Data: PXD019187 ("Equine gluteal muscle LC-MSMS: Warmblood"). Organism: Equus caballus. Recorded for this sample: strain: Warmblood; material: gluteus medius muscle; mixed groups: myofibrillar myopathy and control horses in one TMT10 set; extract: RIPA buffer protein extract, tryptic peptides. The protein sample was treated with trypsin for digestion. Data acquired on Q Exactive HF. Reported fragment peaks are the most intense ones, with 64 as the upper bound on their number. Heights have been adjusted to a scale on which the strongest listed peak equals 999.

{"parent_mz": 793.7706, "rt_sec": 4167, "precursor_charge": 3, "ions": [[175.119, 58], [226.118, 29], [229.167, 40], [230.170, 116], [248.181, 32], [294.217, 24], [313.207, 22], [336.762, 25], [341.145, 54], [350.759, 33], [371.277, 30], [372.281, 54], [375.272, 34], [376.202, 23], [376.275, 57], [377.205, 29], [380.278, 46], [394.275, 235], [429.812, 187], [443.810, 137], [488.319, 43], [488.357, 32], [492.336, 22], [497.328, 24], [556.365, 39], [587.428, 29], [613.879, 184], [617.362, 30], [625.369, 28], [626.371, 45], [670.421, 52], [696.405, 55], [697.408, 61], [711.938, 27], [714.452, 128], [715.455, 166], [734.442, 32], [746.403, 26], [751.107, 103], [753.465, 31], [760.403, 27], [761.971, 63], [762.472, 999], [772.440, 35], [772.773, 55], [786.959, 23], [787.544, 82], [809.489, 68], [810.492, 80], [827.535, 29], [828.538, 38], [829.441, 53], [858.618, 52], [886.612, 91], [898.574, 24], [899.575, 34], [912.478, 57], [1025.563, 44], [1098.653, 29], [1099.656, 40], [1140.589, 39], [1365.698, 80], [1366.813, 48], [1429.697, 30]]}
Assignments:
175.119 → y1
488.319 → y4
617.362 → y5
746.403 → y6
587.428 → b1
294.217 → b1++
350.759 → b2++
787.544 → b3
394.275 → b3++
886.612 → b4
443.810 → b4++
492.336 → b5++
556.365 → b6++
613.879 → b7++
670.421 → b8++
829.441 → y7-CH4SO
1429.697 → y12-CH4SO
858.618 → a4
772.440 → precursor-CH4SO+++
341.145 → internal PQD
230.170 → intact tag
772.773 → precursor-CH4SO+++ iso1
Rank 1: (+229.16)-K(+229.16)LSVPQDLM(+15.99)M(+15.99)EELSLR (99%)
Modifications: a TMT 6/10/11-plex tag on the N-terminus, a TMT 6/10/11-plex tag on K1, oxidation on M9 and oxidation on M10; Formula: C97[13C]8H181N23[15N]2O32S2; Calculated mass: 2378.2955 Da; Explained intensity: 33%; Bonds covered: 12 of 15; Source protein: Myozenin 3 (MYOZ3, F7CA91); Taxon: Equus caballus; Observed mass: 2378.290 Da; Order not fixed by the main ion series: L13-L15